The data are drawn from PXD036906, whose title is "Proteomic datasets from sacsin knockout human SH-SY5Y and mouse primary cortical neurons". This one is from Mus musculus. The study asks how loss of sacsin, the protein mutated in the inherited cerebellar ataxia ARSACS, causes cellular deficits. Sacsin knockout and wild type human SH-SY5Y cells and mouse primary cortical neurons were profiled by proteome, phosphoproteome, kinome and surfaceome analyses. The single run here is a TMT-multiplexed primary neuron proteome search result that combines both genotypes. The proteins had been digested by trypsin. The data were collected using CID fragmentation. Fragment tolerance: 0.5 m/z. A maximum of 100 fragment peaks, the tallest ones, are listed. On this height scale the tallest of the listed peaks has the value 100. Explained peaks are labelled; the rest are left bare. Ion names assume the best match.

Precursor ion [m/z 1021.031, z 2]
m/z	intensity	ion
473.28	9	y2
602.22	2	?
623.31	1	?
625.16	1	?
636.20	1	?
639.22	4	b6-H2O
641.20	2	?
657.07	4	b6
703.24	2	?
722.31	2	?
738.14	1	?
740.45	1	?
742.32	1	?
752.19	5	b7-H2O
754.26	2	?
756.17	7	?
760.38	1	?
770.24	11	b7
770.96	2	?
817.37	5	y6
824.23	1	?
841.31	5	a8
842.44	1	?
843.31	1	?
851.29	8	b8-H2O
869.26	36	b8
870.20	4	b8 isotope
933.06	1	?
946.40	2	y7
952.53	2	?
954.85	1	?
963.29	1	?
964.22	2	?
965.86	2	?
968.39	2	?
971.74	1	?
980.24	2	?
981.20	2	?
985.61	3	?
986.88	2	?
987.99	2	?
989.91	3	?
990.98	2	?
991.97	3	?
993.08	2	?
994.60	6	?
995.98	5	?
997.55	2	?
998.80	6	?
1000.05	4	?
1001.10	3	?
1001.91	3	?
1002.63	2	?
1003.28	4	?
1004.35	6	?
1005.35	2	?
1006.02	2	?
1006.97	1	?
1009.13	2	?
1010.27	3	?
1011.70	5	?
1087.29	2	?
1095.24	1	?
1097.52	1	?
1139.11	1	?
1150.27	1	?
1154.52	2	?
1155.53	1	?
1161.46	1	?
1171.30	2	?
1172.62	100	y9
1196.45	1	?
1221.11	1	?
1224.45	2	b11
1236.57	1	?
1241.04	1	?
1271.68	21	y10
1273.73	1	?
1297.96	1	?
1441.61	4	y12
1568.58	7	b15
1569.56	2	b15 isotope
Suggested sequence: ELIDEGIVPEEGGTEPK[TMT6plex] (confidence 99%)
Formula: C86[13C]4H146N19[15N]O33; Calculated mass: 2040.0466 Da; Matched intensity: 62%; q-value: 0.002; Protein's organism: Mus musculus; Neutral mass: 2040.047 Da; Residues whose order the peaks leave open: E1-E5, P9-E10, G12-E15, P16-K17